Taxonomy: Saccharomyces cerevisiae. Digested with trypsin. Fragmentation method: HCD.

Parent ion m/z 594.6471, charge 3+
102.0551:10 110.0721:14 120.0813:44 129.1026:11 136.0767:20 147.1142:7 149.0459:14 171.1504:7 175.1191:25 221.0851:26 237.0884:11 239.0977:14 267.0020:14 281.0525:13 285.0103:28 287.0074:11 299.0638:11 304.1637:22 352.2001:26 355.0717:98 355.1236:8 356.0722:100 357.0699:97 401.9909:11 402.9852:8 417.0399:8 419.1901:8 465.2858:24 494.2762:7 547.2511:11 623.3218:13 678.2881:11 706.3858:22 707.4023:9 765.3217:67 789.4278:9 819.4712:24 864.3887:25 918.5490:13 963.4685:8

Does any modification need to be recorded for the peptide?
No, nothing to report.

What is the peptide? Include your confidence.
1. LTHIPSGIVVSMQDER	99%

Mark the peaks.
102.0551 [imm. E], 110.0721 [imm. H], 175.1191 [y1], 304.1637 [y2], 352.2001 [b3], 419.1901 [y3], 465.2858 [b4], 547.2511 [y4], 678.2881 [y5], 706.3858 [b7], 765.3217 [y6], 819.4712 [b8], 864.3887 [y7], 918.5490 [b9], 963.4685 [y8]

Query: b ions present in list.
b3, b4, b7, b8 and b9.

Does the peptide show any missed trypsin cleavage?
None were missed.

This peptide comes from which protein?
Peptide chain release factor 1, mitochondrial (MRF1, P30775), residues 298 to 313.

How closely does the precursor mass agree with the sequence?
The error is +3.0 ppm, given a calculated m/z of 594.6453.